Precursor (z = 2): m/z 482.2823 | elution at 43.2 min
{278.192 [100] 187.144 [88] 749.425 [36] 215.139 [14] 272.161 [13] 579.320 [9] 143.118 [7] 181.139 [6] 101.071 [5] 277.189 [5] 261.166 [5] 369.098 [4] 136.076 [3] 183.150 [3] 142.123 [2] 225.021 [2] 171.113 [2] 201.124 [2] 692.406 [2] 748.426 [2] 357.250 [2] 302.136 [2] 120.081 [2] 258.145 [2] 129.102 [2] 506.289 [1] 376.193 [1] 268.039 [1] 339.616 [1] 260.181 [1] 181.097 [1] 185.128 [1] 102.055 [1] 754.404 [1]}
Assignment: TIGISVDPR[Label:13C(6)] - 99%
Chemical formula: C35[13C]6H72N12O14; Calculated mass: 962.5492 Da; Error: +0.9 ppm; Bond coverage: 5 of 8; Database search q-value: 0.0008; Protein: Large ribosomal subunit protein eL13 (RPL13, P26373); Precursor neutral mass: 962.550 Da
Fragment ions: 143.118 internal IG-CO; 171.113 internal IG; 181.139 y1; 187.144 a2; 201.124 internal IS; 215.139 b2; 258.145 internal GIS; 260.181 y2-H2O; 261.166 y2-NH3; 272.161 b3; 278.192 y2; 302.136 internal SVD; 376.193 y3-NH3; 579.320 y5; 692.406 y6; 749.425 y7

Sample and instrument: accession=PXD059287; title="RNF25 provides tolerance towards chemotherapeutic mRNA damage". The sample analysed here came from Homo sapiens. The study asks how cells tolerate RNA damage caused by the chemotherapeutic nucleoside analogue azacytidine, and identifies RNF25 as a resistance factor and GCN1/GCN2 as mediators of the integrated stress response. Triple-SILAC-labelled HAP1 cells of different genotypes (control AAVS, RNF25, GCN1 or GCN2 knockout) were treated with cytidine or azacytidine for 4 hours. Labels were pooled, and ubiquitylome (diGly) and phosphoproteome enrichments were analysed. Sample details: strain: HAP1; material: cells; dose: 5 µM; time: 4 hours; extract: diGly (ubiquitin remnant) peptide enrichment. The proteins underwent trypsin digestion. Fragmentation by HCD; spectra measured on Q Exactive Plus.